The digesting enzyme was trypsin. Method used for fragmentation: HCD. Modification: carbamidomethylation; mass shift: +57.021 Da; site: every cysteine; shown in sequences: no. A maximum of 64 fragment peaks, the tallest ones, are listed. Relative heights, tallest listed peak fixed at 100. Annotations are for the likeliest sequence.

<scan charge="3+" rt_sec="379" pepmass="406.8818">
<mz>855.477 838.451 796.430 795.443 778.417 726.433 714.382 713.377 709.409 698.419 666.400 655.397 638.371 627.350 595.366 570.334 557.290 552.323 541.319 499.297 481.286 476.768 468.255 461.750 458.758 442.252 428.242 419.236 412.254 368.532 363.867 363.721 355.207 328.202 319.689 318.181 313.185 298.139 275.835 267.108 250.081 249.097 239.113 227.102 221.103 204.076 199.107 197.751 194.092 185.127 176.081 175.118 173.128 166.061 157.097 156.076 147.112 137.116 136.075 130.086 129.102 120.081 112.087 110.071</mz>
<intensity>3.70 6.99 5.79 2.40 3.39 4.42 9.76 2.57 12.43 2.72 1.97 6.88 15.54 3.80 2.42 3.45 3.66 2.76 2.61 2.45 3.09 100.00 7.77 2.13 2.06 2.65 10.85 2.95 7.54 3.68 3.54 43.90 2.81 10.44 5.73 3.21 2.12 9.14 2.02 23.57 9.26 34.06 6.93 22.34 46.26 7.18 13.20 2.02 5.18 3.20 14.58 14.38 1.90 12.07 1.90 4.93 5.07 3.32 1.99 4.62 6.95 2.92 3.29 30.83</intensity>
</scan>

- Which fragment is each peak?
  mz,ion
175.118,y1 +R
655.397,y5
328.202,y5^2
726.433,y6 +A
363.721,y6^2
855.477,y7 +E
428.242,y7^2
476.768,y8^2 +P
318.181,y8^3
363.867,y9^3 +H
267.108,b2 +EH
442.252,y3-NH3
541.319,y4-NH3
638.371,y5-NH3
319.689,y5-NH3^2
709.409,y6-NH3
355.207,y6-NH3^2
838.451,y7-NH3
419.236,y7-H2O^2
468.255,y8-NH3^2
249.097,b2-H2O
239.113,a2
199.107,internal PE-CO
227.102,internal PE
298.139,internal PEA
481.286,internal PVQR
110.071,Imm-H
112.087,Imm-R-NH3

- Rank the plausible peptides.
  EHPEAPVQRR, confident